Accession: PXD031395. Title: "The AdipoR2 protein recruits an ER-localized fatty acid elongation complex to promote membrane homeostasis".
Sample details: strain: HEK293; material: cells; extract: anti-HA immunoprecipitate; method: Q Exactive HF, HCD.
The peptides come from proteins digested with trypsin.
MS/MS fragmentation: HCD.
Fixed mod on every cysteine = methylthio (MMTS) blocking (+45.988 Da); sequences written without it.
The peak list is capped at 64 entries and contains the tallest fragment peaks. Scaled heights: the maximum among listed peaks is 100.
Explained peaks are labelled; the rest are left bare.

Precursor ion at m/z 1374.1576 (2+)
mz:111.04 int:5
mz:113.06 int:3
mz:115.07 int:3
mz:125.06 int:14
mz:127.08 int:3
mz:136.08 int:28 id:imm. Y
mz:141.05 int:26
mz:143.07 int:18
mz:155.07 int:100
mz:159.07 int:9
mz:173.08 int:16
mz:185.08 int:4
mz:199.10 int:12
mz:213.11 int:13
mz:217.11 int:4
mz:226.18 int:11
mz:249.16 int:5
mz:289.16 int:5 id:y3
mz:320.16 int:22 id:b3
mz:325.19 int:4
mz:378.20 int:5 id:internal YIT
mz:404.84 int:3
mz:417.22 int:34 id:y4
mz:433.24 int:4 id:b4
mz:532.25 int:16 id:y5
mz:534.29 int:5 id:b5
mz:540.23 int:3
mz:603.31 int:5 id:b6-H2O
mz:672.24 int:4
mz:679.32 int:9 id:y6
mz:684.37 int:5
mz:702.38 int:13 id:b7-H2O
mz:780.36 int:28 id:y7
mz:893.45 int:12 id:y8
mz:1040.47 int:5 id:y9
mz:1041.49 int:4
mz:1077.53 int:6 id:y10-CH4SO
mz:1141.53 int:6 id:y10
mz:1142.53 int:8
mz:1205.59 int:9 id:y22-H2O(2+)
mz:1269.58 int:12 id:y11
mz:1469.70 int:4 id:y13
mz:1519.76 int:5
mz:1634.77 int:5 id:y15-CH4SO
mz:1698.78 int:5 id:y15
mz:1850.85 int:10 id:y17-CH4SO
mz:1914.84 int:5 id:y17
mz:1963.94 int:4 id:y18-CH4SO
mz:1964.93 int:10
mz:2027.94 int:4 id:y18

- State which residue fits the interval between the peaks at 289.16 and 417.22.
  Measured gap 128.06 versus residue mass 128.06: a match to glutamine (Q).

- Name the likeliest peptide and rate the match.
  GVYITSVLSEDNSIQTM[Oxidation]ITFDQGGR
Conf.: confident

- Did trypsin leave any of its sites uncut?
  No.

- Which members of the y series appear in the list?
  y3, y4, y5, y6, y7, y8, y9, y10, y11, y13, y15, y17 and y18.

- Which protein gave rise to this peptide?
  Sortilin (SORT1, Q99523, Homo sapiens), residues 412 to 436.